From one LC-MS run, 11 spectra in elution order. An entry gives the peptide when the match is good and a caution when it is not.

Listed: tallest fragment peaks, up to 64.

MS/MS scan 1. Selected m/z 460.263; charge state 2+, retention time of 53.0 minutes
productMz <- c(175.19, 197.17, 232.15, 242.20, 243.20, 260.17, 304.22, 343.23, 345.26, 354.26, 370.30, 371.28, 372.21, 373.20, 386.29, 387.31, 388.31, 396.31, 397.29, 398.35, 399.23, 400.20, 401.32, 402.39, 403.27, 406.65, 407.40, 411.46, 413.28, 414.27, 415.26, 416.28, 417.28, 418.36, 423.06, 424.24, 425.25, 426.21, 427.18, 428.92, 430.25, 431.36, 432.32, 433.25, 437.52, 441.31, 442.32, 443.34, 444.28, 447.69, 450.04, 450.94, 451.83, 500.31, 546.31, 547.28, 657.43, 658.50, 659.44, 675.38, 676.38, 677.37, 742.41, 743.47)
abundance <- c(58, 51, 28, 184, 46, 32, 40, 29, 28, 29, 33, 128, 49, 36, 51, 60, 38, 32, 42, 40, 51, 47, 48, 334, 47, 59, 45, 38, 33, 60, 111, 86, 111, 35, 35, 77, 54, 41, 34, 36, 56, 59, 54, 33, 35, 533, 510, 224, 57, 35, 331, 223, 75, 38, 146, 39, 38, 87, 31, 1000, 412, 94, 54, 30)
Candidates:
* LKEEIER via the M+3 peak, 0.99
Ion assignments:
- y1, 175.19
- b2, 242.20
- y2, 304.22
- a3, 343.23
- b3-NH3, 354.26
- b3, 371.28
- y3-H2O, 399.23
- y6²⁺, 402.39
- y3, 417.28
- y3 iso1, 418.36
- prec-H2O²⁺, 450.04
- b4, 500.31
- y4, 546.31
- y4 iso1, 547.28
- y5-H2O, 657.43
- y5, 675.38
- y5 iso1, 676.38
- b6, 742.41
- b6 iso1, 743.47

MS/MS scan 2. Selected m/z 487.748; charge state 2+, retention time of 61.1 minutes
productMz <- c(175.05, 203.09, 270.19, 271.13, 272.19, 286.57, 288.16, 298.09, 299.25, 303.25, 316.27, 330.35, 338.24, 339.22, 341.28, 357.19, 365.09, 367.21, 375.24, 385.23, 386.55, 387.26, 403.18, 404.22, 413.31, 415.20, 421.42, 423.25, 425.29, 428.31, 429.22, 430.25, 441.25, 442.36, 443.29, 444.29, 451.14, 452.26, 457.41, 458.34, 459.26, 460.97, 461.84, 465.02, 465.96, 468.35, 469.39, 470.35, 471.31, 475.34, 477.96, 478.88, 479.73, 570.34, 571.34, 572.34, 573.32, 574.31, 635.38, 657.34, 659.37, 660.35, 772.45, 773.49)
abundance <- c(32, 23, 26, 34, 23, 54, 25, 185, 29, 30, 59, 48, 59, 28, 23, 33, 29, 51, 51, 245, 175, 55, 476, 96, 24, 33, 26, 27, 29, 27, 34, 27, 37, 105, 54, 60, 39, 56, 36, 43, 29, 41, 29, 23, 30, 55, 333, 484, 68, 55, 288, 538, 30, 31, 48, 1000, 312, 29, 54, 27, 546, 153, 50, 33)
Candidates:
* N(deam)SLSPATQR, 0.99
Ion assignments:
- b2, 203.09
- a3, 288.16
- b3-H2O, 298.09
- y2, 303.25
- b3, 316.27
- b4-H2O, 385.23
- y7²⁺, 386.55
- b4, 403.18
- y3, 404.22
- y4, 475.34
- prec-H2O²⁺, 478.88
- b6, 571.34
- y5, 572.34
- y5 iso1, 573.32
- y6, 659.37
- y6 iso1, 660.35

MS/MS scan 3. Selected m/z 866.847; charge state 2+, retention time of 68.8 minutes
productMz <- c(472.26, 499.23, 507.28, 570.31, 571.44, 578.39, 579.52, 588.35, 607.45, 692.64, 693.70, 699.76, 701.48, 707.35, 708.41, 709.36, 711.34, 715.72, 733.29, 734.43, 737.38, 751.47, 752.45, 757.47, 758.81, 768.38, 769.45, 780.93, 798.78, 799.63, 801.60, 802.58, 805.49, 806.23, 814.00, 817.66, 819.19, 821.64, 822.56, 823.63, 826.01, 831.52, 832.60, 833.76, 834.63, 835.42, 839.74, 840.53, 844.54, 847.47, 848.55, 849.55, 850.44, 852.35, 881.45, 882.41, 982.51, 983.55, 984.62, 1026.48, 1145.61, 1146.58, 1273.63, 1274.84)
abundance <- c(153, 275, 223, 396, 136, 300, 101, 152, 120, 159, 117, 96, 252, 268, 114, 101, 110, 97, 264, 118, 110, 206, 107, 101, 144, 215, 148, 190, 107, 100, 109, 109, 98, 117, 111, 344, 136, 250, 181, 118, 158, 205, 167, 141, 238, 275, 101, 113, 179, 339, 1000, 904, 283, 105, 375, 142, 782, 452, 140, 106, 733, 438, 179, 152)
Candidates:
* ESDQGAYTC(pam)EAM(ox)NAR, 0.90
Ion assignments:
- b5-H2O, 499.23
- y4, 507.28
- b6-H2O, 570.31
- b6-H2O iso1, 571.44
- y5, 578.39
- y5 iso1, 579.52
- b6, 588.35
- y12²⁺, 701.48
- y6, 707.35
- y6 iso1, 708.41
- b7-H2O, 733.29
- b7-H2O iso1, 734.43
- b7, 751.47
- b7 iso1, 752.45
- y14²⁺, 802.58
- b8-NH3, 835.42
- b8, 852.35
- y7, 881.45
- y7 iso1, 882.41
- y8, 982.51
- y8 iso1, 983.55
- b9, 1026.48
- y9, 1145.61
- y9 iso1, 1146.58
- y11, 1273.63

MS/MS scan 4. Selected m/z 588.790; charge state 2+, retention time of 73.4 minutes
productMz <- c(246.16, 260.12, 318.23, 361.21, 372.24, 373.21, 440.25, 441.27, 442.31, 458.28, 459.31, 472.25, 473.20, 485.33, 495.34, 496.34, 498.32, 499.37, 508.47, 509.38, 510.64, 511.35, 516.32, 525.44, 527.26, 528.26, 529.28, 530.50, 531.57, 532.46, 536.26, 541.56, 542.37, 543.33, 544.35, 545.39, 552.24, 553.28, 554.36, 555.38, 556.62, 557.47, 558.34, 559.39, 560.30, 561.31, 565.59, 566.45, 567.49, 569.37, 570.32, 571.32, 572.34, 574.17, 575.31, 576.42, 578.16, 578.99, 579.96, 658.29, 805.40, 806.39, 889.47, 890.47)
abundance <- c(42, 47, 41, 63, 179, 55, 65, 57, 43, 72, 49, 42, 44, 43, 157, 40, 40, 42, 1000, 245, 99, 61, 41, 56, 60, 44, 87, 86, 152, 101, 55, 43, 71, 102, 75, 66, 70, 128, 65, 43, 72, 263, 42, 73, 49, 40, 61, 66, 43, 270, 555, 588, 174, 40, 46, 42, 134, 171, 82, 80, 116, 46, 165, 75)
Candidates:
* IC(pam)AM(ox)EGLPQK, 0.40
Ion assignments:
- a2, 260.12
- y3, 372.24
- y3 iso1, 373.21
- y4, 485.33
- y5, 542.37
- b7, 805.40
- b7 iso1, 806.39
- y8, 889.47
- y8 iso1, 890.47

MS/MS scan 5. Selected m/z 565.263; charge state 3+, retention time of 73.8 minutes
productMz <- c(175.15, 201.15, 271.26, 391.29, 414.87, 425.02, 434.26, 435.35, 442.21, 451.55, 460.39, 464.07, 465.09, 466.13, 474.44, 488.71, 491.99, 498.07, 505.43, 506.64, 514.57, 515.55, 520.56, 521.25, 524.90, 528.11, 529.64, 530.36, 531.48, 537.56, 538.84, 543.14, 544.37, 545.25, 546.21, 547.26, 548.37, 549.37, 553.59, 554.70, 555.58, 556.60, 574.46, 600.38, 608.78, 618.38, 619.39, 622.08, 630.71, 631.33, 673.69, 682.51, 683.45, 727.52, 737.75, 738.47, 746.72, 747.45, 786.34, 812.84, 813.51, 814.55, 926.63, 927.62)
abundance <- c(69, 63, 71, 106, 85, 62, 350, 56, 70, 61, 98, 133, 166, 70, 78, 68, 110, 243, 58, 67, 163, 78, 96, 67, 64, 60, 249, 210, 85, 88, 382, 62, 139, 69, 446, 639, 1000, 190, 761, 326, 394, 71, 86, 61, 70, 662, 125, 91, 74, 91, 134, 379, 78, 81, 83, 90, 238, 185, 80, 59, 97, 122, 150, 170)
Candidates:
* DSQEEEKTEALTS(fo)AK, 0.65
* DSQEEEKTEALT(fo)SAK, 0.25
Ion assignments (first sequence):
- a2, 175.15
- y2-NH3, 201.15
- b7-H2O²⁺, 414.87
- y8²⁺, 425.02
- y4, 434.26
- y4 iso1, 435.35
- b4-H2O, 442.21
- b4, 460.39
- b8²⁺, 474.44
- y9²⁺, 488.71
- y13³⁺, 498.07
- b9²⁺, 538.84
- y10-H2O²⁺, 544.37
- y5, 547.26
- y10²⁺, 553.59
- b10²⁺, 574.46
- y6-H2O, 600.38
- y6, 618.38
- y6 iso1, 619.39
- y12²⁺, 682.51
- y13²⁺, 746.72
- y7, 747.45

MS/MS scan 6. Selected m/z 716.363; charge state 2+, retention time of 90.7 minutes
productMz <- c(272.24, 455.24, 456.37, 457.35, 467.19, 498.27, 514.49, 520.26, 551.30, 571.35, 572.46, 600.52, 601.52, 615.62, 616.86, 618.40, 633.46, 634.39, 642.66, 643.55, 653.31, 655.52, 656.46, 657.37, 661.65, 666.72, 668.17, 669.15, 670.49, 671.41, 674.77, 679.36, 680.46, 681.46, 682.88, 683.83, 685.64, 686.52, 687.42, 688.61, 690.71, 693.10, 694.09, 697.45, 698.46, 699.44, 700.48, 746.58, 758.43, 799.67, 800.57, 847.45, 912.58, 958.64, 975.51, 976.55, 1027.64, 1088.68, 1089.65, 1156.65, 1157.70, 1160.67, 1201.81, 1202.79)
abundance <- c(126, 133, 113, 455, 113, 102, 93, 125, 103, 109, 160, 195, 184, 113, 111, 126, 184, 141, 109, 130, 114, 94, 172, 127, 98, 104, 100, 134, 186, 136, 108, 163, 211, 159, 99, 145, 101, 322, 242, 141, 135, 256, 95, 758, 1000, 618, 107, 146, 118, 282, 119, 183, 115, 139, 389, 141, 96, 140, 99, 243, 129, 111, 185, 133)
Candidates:
* FKEDLLNN(deam)GQPR, 0.99
Ion assignments:
- y2, 272.24
- y4, 457.35
- y9²⁺, 514.49
- b4, 520.26
- y5, 572.46
- b5, 633.46
- y6, 686.52
- b6, 746.58
- y7, 799.67
- y7 iso1, 800.57
- y8, 912.58
- b8, 975.51
- b8 iso1, 976.55
- y9, 1027.64
- y10, 1156.65
- y10 iso1, 1157.70
- b10, 1160.67

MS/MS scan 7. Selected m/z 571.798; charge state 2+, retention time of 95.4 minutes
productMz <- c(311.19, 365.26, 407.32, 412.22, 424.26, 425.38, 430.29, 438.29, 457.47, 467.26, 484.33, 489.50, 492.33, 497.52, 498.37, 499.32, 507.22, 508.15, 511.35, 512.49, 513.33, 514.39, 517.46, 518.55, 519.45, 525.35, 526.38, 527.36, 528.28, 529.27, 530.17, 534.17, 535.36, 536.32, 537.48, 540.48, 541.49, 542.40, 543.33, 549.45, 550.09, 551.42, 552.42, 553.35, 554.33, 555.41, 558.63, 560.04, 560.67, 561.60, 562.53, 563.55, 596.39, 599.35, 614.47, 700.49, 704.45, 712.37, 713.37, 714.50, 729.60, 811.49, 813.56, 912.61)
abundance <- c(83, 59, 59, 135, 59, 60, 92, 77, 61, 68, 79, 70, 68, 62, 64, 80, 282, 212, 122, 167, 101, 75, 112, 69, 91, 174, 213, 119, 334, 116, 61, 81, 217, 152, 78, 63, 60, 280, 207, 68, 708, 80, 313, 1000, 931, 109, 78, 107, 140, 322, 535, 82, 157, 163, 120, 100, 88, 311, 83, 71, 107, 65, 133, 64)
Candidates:
* SAATVLAYAM(ox)K via the M+1 peak, 0.99
Ion assignments:
- y3, 365.26
- b5-H2O, 412.22
- b5, 430.29
- y9²⁺, 492.33
- b6-H2O, 525.35
- y4, 528.28
- y4 iso1, 529.27
- prec-H2O²⁺, 562.53
- b7-H2O, 596.39
- y5, 599.35
- b7, 614.47
- y6, 712.37
- y6 iso1, 713.37
- y7, 811.49
- y8, 912.61

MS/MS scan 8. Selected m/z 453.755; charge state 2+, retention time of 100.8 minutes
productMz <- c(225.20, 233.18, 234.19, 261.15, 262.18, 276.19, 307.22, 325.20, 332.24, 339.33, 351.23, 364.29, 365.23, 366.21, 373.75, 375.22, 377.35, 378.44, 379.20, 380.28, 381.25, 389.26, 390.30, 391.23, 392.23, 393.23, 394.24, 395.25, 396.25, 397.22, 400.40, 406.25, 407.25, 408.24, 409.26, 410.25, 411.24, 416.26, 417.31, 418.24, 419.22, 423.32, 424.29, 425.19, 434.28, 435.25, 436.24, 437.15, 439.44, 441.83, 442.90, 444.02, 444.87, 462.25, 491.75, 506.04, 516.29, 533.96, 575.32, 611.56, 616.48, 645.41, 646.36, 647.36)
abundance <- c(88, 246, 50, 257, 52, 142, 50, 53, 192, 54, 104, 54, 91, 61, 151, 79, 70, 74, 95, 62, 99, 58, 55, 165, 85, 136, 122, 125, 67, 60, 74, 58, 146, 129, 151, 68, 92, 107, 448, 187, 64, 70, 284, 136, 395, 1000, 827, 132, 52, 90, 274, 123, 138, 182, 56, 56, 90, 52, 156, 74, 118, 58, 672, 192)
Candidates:
* LFALAN(deam)TR, 0.98
Ion assignments:
- a2, 233.18
- b2, 261.15
- y2, 276.19
- b3, 332.24
- y3, 391.23
- prec-H2O²⁺, 444.87
- y4, 462.25
- b5, 516.29
- y5, 575.32
- y6, 646.36
- y6 iso1, 647.36

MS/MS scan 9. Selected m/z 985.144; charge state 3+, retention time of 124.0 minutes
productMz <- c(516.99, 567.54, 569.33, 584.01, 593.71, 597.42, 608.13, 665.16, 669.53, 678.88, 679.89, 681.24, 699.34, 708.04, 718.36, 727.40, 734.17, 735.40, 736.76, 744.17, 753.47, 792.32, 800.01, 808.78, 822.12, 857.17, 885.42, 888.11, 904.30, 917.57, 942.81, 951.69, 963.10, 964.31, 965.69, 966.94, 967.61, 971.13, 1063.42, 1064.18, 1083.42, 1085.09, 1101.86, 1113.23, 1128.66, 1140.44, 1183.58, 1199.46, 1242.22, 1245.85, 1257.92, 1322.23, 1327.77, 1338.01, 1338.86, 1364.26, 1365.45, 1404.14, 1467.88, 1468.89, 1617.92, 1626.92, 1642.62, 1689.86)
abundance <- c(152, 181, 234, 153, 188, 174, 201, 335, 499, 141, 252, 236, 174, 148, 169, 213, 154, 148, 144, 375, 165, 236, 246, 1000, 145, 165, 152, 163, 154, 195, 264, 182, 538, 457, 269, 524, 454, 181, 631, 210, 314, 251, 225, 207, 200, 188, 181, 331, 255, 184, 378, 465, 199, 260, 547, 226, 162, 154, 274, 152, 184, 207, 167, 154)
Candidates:
* RLLGADSATVFNIQEPEEETANQEYK via the M+1 peak, 0.85
Ion assignments:
- y11²⁺, 669.53
- b13²⁺, 679.89
- y5, 681.24
- b14²⁺, 744.17
- b15²⁺, 808.78
- b16²⁺, 857.17
- b9, 885.42
- b10-NH3, 967.61
- y18²⁺, 1085.09
- b12, 1245.85
- b23²⁺, 1257.92
- b24²⁺, 1322.23
- b25²⁺, 1404.14

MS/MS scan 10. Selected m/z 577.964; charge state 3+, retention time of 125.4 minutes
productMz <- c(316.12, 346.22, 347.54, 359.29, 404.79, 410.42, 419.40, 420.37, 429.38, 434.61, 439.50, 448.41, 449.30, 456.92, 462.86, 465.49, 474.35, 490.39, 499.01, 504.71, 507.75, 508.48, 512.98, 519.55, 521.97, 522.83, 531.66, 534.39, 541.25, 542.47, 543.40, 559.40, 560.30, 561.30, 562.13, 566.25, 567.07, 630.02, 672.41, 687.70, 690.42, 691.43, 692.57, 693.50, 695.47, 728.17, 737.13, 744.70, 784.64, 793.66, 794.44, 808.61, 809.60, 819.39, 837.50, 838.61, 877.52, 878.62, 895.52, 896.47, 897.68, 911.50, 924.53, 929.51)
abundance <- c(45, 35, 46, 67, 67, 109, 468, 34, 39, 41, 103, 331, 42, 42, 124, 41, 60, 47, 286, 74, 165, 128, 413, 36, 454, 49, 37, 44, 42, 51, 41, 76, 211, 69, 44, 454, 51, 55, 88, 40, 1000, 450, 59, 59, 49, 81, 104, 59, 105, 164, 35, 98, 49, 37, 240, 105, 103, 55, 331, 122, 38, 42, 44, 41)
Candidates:
* ELDALLEQQNTIESK via the M+1 peak, 0.55
Ion assignments:
- y7²⁺, 410.42
- y8²⁺, 474.35
- y5-NH3, 560.30
- y5-NH3 iso1, 561.30
- y7, 819.39

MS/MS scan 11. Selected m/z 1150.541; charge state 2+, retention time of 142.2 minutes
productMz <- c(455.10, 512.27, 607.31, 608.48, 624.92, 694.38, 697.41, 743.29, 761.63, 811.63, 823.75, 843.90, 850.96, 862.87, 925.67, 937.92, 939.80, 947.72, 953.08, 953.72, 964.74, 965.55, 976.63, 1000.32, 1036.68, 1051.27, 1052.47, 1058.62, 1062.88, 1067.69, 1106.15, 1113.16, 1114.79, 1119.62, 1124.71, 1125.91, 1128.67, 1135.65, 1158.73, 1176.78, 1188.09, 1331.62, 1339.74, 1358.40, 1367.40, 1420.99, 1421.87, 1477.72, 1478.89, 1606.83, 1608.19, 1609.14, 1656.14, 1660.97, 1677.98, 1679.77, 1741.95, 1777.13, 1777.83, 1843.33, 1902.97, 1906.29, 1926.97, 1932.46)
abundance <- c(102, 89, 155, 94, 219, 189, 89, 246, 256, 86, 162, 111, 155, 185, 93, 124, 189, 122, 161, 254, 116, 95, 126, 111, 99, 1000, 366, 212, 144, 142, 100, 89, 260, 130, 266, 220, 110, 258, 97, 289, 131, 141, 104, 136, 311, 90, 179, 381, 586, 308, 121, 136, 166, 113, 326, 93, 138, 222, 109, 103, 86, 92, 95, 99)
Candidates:
* AQPVQVAEGS(fo)EPDGFWEALGGK, 0.85
Ion assignments:
- b7, 694.38
- b8, 823.75
- y9-NH3, 947.72
- y18²⁺, 953.08
- y9, 964.74
- y20²⁺, 1051.27
- b11, 1124.71
- y11-H2O, 1158.73
- y11, 1176.78
- y13, 1420.99
- y14, 1477.72
- y15, 1606.83
- y16-NH3, 1660.97
- y16, 1677.98
- y17, 1777.13
- b18, 1926.97

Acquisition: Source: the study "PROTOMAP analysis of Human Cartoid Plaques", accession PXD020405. The sample under study is from Homo sapiens. Sample details: material: carotid atherosclerotic plaque tissue; clinical group: carotid atherosclerosis; method: SDS-PAGE in-gel tryptic digest, label-free LC-MS/MS; fraction: gel band 6. Enzyme: trypsin. Tandem mass spectra were obtained by CID. The fragment scans are low resolution (about ±0.5 m/z).